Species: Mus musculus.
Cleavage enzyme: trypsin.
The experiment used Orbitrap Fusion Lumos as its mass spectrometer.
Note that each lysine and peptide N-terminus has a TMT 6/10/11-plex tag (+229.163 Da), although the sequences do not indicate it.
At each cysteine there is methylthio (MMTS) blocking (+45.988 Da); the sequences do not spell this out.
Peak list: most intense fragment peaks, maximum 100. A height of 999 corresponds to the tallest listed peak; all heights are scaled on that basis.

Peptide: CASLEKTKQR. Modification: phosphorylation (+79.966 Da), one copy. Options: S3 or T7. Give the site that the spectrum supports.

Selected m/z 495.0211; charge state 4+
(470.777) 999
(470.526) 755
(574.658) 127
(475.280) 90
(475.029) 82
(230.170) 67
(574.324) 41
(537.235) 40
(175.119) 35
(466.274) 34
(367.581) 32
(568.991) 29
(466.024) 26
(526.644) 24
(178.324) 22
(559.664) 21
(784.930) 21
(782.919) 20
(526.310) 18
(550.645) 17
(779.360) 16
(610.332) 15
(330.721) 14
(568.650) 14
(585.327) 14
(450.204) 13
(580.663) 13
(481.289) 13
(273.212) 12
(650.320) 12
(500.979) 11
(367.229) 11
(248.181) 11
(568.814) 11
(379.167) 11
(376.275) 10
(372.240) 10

Site: T7. Peptide: CASLEKT(+79.97)KQR. Localization to T7 is in line with b(3) at 537.235, b(6)²⁺ at 568.814 and b(5) at 779.360; localization to S3 is not.

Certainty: high
Marked peaks:
* 175.119 = y(1)
* 330.721 = y(3)²⁺
* 379.167 = b(1)
* 450.204 = b(2)
* 537.235 = b(3)
* 650.320 = b(4)
* 779.360 = b(5)
* 568.814 = b(6)²⁺
* 372.240 = y(4)-H3PO4²⁺
* 610.332 = b(7)-H3PO4²⁺
* 470.526 = precursor-H3PO4⁴⁺
* 230.170 = tag ion
* 470.777 = precursor-H3PO4⁴⁺ M+1